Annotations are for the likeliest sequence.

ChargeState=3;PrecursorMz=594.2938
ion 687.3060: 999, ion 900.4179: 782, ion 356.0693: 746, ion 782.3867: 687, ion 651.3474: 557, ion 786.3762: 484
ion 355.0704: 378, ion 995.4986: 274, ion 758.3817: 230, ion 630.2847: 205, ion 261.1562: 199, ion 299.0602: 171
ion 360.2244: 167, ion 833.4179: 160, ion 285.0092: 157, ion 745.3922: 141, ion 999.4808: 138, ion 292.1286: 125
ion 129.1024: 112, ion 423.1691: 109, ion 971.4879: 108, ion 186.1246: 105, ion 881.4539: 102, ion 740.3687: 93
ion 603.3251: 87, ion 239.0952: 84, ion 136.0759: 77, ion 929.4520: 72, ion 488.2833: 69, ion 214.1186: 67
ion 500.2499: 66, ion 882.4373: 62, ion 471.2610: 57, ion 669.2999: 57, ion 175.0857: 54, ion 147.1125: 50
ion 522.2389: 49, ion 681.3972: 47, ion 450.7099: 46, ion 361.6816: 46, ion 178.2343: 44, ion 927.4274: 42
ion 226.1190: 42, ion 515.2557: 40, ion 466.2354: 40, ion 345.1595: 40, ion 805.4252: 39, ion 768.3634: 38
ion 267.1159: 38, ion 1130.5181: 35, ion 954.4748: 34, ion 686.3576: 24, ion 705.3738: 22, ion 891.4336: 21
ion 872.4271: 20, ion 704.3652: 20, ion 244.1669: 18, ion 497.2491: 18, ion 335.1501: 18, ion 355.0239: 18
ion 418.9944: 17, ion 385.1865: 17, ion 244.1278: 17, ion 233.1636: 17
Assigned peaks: 147.1125 = y1 +K, 261.1562 = y2 +N, 360.2244 = y3 +V, 488.2833 = y4 +Q, 651.3474 = y5 +Y, 782.3867 = y6 +M, 881.4539 = y7 +V, 995.4986 = y8 +N, 515.2557 = b5, 630.2847 = b6 +D, 687.3060 = b7 +G, 786.3762 = b8 +V, 900.4179 = b9 +N, 450.7099 = b9^2+, 999.4808 = b10 +V, 500.2499 = b10^2+, 1130.5181 = b11 +M, 129.1024 = y1-18, 244.1278 = y2-17, 471.2610 = y4-17, 497.2491 = b5-18, 669.2999 = b7-18, 335.1501 = b7-18^2+, 768.3634 = b8-18, 758.3817 = a8, 872.4271 = a9, 971.4879 = a10, 186.1246 = int VN-28, 214.1186 = int VN, 292.1286 = int YQ, 345.1595 = int NVM, 423.1691 = int MYQ, 522.2389 = int VMYQ, 136.0759 = immonium Y
Interpretation: ERASADGVNVMYQVNK
P(correct): 99%
Modified residues: none | Molecular formula: C74H121N23O26S | Monoisotopic mass: 1779.8574 Da | Error: +1.2 ppm | Cleavages seen: 11 of 15 | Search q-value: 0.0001 | Protein: Adenosine kinase (LOC113503681, A0A7E5WMF2) | Position in protein: 129-144 | Species: Trichoplusia ni | Measured neutral mass: 1779.860 Da

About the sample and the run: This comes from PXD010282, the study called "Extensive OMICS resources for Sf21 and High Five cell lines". Species in the dataset: Spodoptera frugiperda and Trichoplusia ni. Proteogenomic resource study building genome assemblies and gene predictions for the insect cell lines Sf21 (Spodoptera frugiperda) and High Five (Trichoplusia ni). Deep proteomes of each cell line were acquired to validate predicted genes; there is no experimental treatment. Recorded for this sample: strain: High Five; material: cells; extract: tryptic peptides, high pH reversed-phase prefractionated; method: MaxQuant Andromeda peak list, HCD FTMS. Proteins were subjected to digestion with trypsin. These are deconvoluted peaks, so an ion of higher charge, the precursor included, can appear at its 1+ m/z.